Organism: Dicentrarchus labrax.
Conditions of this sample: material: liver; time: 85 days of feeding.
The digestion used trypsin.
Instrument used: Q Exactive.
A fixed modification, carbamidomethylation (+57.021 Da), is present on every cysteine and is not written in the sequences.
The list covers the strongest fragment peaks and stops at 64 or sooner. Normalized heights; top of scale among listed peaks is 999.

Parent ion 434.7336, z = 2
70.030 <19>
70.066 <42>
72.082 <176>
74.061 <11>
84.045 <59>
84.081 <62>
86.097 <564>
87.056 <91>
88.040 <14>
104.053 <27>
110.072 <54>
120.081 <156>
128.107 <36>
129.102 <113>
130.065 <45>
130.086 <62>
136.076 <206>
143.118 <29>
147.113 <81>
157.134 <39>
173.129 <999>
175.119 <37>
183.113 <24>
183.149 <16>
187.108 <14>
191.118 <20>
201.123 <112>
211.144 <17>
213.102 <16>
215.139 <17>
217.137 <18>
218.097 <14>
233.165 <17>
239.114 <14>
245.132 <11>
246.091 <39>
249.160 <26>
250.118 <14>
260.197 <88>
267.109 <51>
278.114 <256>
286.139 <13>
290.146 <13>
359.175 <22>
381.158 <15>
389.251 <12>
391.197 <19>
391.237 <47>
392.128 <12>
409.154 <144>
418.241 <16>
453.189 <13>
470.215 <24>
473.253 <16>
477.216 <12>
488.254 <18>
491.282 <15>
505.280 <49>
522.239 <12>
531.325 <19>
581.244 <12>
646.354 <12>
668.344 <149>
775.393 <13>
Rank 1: SLYNMIK, confident
Molecular formula: C39H65N9O11S
Calculated monoisotopic mass: 867.4524 Da
Error: +0.3 ppm
Source protein: Annexin (anxa6, A0A8C4HR28)
Position in protein: 300-306
Protein's organism: Dicentrarchus labrax
Neutral mass: 867.453 Da
Order taken from the database: S1-L2
Ion assignments:
84.081	Imm-K-17
86.097	Imm-L/I
87.056	Imm-N
104.053	Imm-M
129.102	y1-18
130.086	y1-17
136.076	Imm-Y
147.113	y1
173.129	a2
183.113	b2-18
201.123	b2
217.137	MI-28 internal
218.097	NM-28 internal
245.132	MI internal
246.091	NM internal
250.118	YN-28 internal
260.197	y2
278.114	YN internal
359.175	NMI internal
391.197	LYN internal
391.237	y3
409.154	YNM internal
488.254	y4-17
505.280	y4
522.239	LYNM internal
668.344	y5